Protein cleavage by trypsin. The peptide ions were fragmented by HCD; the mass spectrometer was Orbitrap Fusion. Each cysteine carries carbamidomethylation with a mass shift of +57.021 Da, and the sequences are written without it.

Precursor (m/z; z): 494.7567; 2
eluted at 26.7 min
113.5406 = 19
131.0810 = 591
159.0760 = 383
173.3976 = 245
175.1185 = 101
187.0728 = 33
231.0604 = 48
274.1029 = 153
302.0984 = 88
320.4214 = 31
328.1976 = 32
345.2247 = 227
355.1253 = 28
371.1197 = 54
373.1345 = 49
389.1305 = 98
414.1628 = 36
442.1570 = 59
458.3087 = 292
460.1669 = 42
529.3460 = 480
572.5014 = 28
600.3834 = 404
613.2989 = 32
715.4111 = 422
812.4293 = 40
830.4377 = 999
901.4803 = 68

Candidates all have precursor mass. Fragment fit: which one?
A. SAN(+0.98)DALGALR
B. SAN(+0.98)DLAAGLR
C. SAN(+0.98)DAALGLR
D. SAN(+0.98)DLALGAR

C, that is, SAN(+0.98)DAALGLR.

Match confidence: 99%
Annotated peaks:
830.4377  y8+
131.0810  a2+
529.3460  y5+
715.4111  y7+
600.3834  y6+
159.0760  b2+
458.3087  y4+
345.2247  y3+
274.1029  b3+
175.1185  y1+
389.1305  b4+
302.0984  AN(+0.98)D internal
901.4803  y9+
442.1570  b5-H2O+
371.1197  b4-H2O+
373.1345  AN(+0.98)DA internal
231.0604  N(+0.98)D internal
460.1669  b5+
812.4293  y8-H2O+
187.0728  AN(+0.98) internal
328.1976  y3-NH3+